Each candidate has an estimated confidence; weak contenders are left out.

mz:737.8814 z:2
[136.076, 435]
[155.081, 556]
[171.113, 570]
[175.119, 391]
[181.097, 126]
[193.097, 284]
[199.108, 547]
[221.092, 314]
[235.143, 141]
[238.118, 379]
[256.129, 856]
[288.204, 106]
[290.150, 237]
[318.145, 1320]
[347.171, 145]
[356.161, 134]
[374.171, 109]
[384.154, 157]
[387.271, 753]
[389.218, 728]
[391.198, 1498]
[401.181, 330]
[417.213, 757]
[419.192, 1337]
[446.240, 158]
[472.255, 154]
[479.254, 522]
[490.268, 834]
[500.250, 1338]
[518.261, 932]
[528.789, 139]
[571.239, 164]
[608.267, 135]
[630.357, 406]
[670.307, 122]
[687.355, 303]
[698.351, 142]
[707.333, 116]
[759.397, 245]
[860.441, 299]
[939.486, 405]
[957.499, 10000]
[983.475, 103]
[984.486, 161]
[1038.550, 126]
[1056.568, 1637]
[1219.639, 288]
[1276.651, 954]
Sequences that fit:
* TPGYVPTEQDVLR - almost certain
Mods: none
Formula: C65H103N17O22
Mass error: +1.3 ppm
Source protein: Guanine nucleotide-binding protein G(t) subunit alpha-1 (GNAT1, P11488)
Position in protein: 160-172
Organism: Homo sapiens
Assignments:
[136.076, 435] imm(Y)
[155.081, 556] int. PG
[171.113, 570] a2
[175.119, 391] y1
[181.097, 126] b2-H2O
[193.097, 284] int. GY-CO
[199.108, 547] b2
[221.092, 314] int. GY
[235.143, 141] n/a
[238.118, 379] b3-H2O
[256.129, 856] b3
[288.204, 106] y2
[290.150, 237] n/a
[318.145, 1320] int. PGY
[347.171, 145] n/a
[356.161, 134] n/a
[374.171, 109] n/a
[384.154, 157] n/a
[387.271, 753] y3
[389.218, 728] n/a
[391.198, 1498] a4
[401.181, 330] b4-H2O
[417.213, 757] int. PGYV
[419.192, 1337] b4
[446.240, 158] n/a
[472.255, 154] n/a
[479.254, 522] y8²⁺
[490.268, 834] a5
[500.250, 1338] b5-H2O
[518.261, 932] b5
[528.789, 139] y9²⁺
[571.239, 164] int. PTEQD
[608.267, 135] n/a
[630.357, 406] y5
[670.307, 122] int. PTEQDV
[687.355, 303] y12²⁺
[698.351, 142] b7-H2O
[707.333, 116] n/a
[759.397, 245] y6
[860.441, 299] y7
[939.486, 405] y8-H2O
[957.499, 10000] y8
[983.475, 103] n/a
[984.486, 161] n/a
[1038.550, 126] y9-H2O
[1056.568, 1637] y9
[1219.639, 288] y10
[1276.651, 954] y11

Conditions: Sample from Homo sapiens. Which fragmentation method? HCD.